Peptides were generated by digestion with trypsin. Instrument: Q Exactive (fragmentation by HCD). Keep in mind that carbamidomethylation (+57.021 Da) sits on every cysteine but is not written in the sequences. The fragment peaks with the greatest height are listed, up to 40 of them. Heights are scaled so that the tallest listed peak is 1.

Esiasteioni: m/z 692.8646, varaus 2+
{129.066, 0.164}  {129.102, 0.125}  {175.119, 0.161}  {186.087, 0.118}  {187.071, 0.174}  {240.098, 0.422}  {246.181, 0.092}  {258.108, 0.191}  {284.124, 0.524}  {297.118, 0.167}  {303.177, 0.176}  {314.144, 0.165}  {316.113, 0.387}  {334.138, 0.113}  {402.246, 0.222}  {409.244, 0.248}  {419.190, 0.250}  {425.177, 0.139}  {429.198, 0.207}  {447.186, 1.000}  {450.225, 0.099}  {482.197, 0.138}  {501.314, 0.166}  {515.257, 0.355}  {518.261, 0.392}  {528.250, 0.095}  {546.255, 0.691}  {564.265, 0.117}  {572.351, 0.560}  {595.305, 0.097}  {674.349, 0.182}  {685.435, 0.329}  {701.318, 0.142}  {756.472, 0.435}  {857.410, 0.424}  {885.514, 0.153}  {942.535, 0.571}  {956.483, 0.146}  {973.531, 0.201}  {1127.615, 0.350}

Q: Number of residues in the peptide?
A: It has 13 residues.

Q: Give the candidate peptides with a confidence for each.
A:
  EQGQGEAIAVNLR (confidence 99%)

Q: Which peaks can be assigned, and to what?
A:
  942.535 y(9)
  572.351 y(5)
  756.472 y(7)
  240.098 b(2)-18
  1127.615 y(11)
  685.435 y(6)
  402.246 y(3)
  258.108 b(2)
  297.118 b(3)-18
  501.314 y(4)
  314.144 int. QGQ
  175.119 y(1)
  885.514 y(8)
  425.177 b(4)-18
  482.197 b(5)-18

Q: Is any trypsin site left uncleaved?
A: No, none.

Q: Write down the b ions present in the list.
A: b2.

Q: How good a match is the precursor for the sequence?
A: The error is +2.9 ppm, given a calculated m/z of 692.8626.

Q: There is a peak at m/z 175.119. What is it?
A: Identity of m/z 175.119: y(1) - the last residue (R), charge 1+.